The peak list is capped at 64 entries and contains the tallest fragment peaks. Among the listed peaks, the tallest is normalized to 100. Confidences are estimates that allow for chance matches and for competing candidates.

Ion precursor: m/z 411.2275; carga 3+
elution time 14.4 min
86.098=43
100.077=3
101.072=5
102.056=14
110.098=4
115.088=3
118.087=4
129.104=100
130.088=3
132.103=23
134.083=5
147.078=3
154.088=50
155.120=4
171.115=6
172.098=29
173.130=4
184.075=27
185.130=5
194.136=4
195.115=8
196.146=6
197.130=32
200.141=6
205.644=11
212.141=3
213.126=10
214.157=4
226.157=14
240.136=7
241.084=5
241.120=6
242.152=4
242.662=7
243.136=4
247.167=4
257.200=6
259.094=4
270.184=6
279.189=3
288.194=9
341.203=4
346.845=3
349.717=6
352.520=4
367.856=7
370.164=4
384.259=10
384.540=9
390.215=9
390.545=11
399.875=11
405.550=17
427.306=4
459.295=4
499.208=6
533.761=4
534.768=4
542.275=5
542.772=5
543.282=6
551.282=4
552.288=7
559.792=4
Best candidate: KEEEEKKAQL [good]
Modified residues: none; Molecular formula: C52H90N14O20; Precursor error: +12.2 ppm; Matched intensity: 25%; Backbone bonds with an ion: 3 of 9; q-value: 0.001; Protein: Cytoskeleton-associated protein 2-like (CKAP2L, Q8IYA6); Organism: Homo sapiens; Precursor neutral mass: 1230.661 Da; Residues the ladder does not order: E2-K6, K7-Q9
Interpreted peaks:
imm L/I 86.098
y1 132.103
precursor-NH3(3+) 405.550
imm E 102.056
y9(2+) 552.288
b2-H2O 240.136
y9-H2O(2+) 543.282
b2-NH3 241.120
y6-H2O(2+) 349.717
b4-NH3 499.208
imm Q 101.072
b9-NH3(2+)+i 542.772
b9-NH3(2+) 542.275
b3-NH3 370.164
y2-NH3 243.136
y2-H2O 242.152
y4 459.295

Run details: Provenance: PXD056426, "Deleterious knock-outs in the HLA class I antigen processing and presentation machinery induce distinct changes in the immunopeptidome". Sample source (organism): Homo sapiens. Experimental condition: strain: HAP1; material: cultured cells; extract: HLA class I immunopeptides (W6/32 immunoprecipitation). Protease digestion: not performed. For these measurements the instrument was Q Exactive HF and fragmentation was done by HCD.